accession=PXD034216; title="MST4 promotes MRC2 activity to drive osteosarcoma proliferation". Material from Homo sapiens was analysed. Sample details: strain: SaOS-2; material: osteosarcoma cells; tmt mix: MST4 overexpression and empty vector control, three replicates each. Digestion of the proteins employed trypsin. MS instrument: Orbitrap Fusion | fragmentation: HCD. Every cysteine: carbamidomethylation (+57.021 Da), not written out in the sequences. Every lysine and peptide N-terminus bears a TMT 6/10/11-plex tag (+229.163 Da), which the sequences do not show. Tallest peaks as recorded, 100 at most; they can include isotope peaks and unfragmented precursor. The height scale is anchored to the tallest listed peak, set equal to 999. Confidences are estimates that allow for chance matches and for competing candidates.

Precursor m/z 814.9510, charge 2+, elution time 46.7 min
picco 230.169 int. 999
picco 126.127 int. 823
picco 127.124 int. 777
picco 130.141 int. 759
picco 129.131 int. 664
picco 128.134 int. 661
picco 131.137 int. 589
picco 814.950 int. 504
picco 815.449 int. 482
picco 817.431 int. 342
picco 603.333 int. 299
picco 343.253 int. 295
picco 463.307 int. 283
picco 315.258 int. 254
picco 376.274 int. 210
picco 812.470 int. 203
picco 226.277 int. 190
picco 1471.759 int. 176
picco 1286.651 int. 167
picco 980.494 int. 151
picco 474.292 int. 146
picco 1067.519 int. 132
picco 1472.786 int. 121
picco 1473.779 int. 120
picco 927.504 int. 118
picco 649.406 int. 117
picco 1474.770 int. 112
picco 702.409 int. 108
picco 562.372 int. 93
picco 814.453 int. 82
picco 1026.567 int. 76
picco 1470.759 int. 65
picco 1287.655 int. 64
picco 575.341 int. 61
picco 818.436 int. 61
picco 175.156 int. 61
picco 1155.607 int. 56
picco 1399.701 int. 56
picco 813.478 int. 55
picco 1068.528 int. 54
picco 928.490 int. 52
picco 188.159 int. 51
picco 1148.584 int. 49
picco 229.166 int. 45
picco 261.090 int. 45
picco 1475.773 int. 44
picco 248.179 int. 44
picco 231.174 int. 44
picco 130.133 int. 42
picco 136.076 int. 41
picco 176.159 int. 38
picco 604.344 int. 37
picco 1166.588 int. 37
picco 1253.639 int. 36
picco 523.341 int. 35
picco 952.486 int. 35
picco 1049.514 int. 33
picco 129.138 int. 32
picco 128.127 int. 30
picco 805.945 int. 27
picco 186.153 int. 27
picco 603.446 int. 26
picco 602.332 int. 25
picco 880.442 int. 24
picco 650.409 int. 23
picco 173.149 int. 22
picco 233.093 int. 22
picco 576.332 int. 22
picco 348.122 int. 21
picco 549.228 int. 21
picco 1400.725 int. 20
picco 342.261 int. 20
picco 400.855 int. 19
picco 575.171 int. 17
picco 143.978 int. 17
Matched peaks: 376.274 = y1 +K; 463.307 = y2 +S; 562.372 = y3 +V; 649.406 = y4 +S; 812.470 = y5 +Y; 927.504 = y6 +D; 1026.567 = y7 +V; 1155.607 = y8 +E; 1286.651 = y9 +M; 343.253 = b1 +I; 474.292 = b2 +M; 603.333 = b3 +E; 702.409 = b4 +V; 817.431 = b5 +D; 980.494 = b6 +Y; 1067.519 = b7 +S; 1166.588 = b8 +V; 1253.639 = b9 +S; 1049.514 = b7-H2O; 1148.584 = b8-H2O; 315.258 = a1; 575.341 = a3; 805.945 = p-H2O++; 814.950 = p++; 233.093 = internal ME-CO; 261.090 = internal ME; 136.076 = imm(Y); 230.169 = cleaved tag; 126.127 = reporter; 127.124 = reporter; 128.127 = reporter; 128.134 = reporter; 129.131 = reporter; 129.138 = reporter; 130.133 = reporter; 130.141 = reporter; 131.137 = reporter; 231.174 = cleaved tag M+1; 650.409 = y4 M+1; 813.478 = y5 M+1; 815.449 = p++ M+1; 818.436 = b5 M+1; 1068.528 = b7 M+1; 1287.655 = y9 M+1
Assignment: IMEVDYSVSK
Conf.: 0.99
Calculated mass: 1627.8897 Da
From protein: Insulin-like growth factor 2 mRNA-binding protein 2 (IGF2BP2, Q9Y6M1)
Neutral mass: 1627.887 Da
Residues whose order the peaks leave open: none